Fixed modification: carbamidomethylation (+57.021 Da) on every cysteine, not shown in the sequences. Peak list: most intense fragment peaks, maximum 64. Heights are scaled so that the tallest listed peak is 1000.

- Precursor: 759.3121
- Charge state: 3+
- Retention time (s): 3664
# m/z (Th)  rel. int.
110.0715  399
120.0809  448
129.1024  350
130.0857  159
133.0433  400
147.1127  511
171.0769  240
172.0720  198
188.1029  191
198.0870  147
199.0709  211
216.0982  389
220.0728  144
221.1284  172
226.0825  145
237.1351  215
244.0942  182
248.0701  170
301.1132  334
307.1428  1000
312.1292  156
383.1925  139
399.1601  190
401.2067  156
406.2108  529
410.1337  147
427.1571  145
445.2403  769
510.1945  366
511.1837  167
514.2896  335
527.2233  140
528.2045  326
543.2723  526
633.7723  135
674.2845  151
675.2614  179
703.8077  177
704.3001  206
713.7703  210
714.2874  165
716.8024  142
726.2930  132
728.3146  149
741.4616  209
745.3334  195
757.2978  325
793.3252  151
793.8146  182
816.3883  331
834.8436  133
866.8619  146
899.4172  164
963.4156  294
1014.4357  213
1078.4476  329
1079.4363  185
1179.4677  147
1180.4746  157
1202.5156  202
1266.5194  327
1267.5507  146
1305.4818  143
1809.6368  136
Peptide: QSNNTFASCSTDM(+15.99)CIHVCK
Confidence: 0.99
Monoisotopic mass: 2274.9126 Da | Matched intensity: 60% | Bonds covered: 11 of 18 | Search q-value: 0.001 | Protein match: F-box-like/WD repeat-containing protein TBL1XR1 (Tbl1xr1, Q8BHJ5) | Species: Mus musculus | Order not fixed by the main ion series: Q1-S2, N3-A7, S10-T11, C14-I15
Assignments: 110.0715: H immonium, 120.0809: F immonium, 129.1024: y1-H2O+, 130.0857: y1-NH3+, 133.0433: C(cam) immonium, 147.1127: y1+, 188.1029: a2+, 198.0870: b2-H2O+, 199.0709: b2-NH3+, 216.0982: b2+, 220.0728: internal SC-CO, 237.1351: internal HV, 248.0701: internal SC, 307.1428: y2+, 312.1292: b3-H2O+, 406.2108: y3+, 427.1571: b4-NH3+, 527.2233: b5-H2O+, 528.2045: b5-NH3+, 543.2723: y4+, 633.7723: y10++, 674.2845: b6-H2O+, 675.2614: b6-NH3+, 713.7703: y11++, 745.3334: b7-H2O+, 757.2978: y12++, 816.3883: y6+, 899.4172: y7-CH4SO+, 963.4156: y7+, 1078.4476: y8+, 1079.4363: b10-H2O+, 1180.4746: b11-H2O+, 1266.5194: y10+

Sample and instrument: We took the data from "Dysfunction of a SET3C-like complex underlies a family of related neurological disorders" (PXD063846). Sample: Mus musculus. Sample details: strain: Flp-In T-REx 293; material: cells; genotype: TBLR1 knockout; treatment: bait: wild-type TBLR1-mCherry. Digested with trypsin. Fragmentation technique: HCD.